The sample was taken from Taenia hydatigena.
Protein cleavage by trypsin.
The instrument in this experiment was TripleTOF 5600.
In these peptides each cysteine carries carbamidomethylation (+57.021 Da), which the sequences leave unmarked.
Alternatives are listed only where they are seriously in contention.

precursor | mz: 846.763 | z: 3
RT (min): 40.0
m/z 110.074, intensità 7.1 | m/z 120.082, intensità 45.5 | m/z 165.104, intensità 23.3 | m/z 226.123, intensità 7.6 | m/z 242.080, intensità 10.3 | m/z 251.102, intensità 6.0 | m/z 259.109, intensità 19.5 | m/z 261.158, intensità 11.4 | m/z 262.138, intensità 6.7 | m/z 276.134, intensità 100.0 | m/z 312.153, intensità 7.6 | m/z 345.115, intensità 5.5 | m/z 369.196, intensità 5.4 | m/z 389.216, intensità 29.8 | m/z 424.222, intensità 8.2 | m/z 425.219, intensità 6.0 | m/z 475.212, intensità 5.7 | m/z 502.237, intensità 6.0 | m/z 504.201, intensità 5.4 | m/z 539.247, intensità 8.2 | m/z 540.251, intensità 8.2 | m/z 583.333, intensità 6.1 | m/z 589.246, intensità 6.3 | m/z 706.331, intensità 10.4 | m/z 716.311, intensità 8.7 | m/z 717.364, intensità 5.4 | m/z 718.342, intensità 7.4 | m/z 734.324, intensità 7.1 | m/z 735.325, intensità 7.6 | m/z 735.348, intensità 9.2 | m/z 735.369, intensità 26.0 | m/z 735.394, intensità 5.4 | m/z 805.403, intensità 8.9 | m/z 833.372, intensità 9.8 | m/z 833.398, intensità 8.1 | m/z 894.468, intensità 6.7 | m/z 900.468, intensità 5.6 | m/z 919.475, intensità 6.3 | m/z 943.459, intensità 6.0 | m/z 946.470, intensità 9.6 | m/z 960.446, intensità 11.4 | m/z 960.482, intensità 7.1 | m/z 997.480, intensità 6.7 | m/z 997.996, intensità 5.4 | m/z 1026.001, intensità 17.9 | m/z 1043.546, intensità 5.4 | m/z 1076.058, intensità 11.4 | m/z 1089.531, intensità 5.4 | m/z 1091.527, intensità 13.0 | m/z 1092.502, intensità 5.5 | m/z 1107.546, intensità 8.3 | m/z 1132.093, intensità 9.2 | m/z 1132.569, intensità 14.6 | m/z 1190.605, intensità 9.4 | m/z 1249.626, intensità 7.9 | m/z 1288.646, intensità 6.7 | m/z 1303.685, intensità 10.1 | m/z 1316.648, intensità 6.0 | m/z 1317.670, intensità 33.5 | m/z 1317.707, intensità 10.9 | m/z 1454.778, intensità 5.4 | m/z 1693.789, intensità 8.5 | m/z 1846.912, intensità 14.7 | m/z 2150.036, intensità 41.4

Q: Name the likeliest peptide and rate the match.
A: FQIVGFGSTFHPLFPQPVDYNK 0.99

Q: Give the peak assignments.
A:
m/z 261.16: y2
m/z 424.22: y3
m/z 539.25: y4
m/z 735.37: y6
m/z 960.48: y8
m/z 1107.55: y9
m/z 1317.67: y11
m/z 1846.91: y16
m/z 997.48: y17++
m/z 1026.00: y18++
m/z 2150.04: y19
m/z 1132.09: y20++
m/z 276.13: b2
m/z 389.22: b3
m/z 717.36: y6-H2O
m/z 718.34: y6-NH3
m/z 943.46: y8-NH3
m/z 1089.53: y9-H2O
m/z 259.11: b2-NH3
m/z 919.48: b9-H2O
m/z 312.15: int(PVD)
m/z 110.07: H immonium
m/z 120.08: F immonium

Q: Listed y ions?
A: y2, y3, y4, y6, y8, y9, y11, y16, y17, y18, y19 and y20.

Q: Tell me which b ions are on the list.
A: b2 and b3.

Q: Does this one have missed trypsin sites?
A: No missed sites.